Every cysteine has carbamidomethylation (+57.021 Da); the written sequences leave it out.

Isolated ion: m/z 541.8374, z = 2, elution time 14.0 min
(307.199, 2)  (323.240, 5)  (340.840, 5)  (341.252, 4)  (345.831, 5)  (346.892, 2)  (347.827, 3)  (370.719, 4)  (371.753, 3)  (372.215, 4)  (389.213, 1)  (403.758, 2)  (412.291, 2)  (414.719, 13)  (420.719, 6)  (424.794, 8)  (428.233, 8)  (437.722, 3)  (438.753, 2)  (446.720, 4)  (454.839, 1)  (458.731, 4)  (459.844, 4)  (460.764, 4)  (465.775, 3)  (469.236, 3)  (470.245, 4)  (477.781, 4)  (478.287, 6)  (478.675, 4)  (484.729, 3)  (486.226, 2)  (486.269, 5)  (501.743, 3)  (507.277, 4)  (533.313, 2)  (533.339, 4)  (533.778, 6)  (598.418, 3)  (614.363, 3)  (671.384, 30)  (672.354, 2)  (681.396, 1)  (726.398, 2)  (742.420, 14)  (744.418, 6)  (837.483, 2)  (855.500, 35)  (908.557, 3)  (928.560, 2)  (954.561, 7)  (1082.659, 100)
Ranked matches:
  KVLAGKPVDR, 0.99
Molecular formula: C48H87N15O13
Calculated mass: 1081.6608 Da
Mass error: -0.5 ppm
Explained intensity: 33%
Backbone bonds with an ion: 8 of 9
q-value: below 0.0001
Source protein: Protein NO VEIN C-terminal domain-containing protein (CCNA_01081, A0A0H3C6F8)
Taxon: Caulobacter vibrioides
Termini: one end was not made by the enzyme
Order not shown by the fragments: V8-D9
What each peak is: 389.213 = y3; 486.269 = y4; 614.363 = y5; 671.384 = y6; 742.420 = y7; 855.500 = y8; 954.561 = y9; 477.781 = y9^2; 341.252 = b3; 412.291 = b4; 908.557 = b9; 469.236 = y4-17; 837.483 = y8-18; 323.240 = b3-18

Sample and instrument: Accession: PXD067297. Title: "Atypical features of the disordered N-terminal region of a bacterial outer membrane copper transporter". Sample organism: Caulobacter vibrioides NA1000. Protein cleavage by trypsin. Mass spectrometer used: timsTOF Pro.